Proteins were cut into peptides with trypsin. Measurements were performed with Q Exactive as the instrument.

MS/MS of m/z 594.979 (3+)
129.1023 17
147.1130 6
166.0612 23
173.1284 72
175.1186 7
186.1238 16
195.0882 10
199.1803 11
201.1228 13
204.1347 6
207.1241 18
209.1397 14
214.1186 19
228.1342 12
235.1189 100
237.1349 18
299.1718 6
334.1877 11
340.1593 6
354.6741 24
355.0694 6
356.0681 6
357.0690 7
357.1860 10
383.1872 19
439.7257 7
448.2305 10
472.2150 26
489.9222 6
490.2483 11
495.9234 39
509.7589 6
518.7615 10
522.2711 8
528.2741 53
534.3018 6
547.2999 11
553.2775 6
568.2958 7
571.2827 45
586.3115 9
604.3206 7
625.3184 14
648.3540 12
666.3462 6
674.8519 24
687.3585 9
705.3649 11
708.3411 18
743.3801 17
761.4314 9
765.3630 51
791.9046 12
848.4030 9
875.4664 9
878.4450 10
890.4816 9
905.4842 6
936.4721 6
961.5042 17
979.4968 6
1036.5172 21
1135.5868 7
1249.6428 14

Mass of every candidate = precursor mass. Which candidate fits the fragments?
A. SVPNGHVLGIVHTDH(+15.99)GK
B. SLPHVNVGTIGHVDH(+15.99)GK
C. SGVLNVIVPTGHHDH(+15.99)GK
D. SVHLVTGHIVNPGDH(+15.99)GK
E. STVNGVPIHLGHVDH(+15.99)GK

It's B: SLPHVNVGTIGHVDH(+15.99)GK. The number of matched b and y ions is 6 for A, 26 for B, 4 for C, 4 for D and 12 for E.

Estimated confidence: very likely, 90%
What each peak is:
int. PH	235.1189
a2	173.1284
y15+++	528.2741
y7	765.3630
y5	571.2827
y14+++	495.9234
y4	472.2150
y6++	354.6741
y13++	674.8519
y10	1036.5172
int. VN	214.1186
y7++	383.1872
int. PH-CO	207.1241
int. HV	237.1349
y6	708.3411
y1-H2O	129.1023
y14++	743.3801
y2-H2O	186.1238
y12++	625.3184
int. HV-CO	209.1397
y12	1249.6428
b2	201.1228
b6	648.3540
y15++	791.9046
int. PHVNV	547.2999
int. PHV	334.1877
y9++	490.2483
b14-NH3++	705.3649
y8	878.4450
int. GH	195.0882
y3	357.1860
y10++	518.7615
int. PHVN	448.2305
y11++	568.2958
y8++	439.7257
y11	1135.5868
int. PHVNVG	604.3206
y1	147.1130
b9	905.4842
y13-NH3++	666.3462
y2	204.1347
y5-H2O	553.2775
y9	979.4968
y10-H2O++	509.7589
y3-NH3	340.1593
b5	534.3018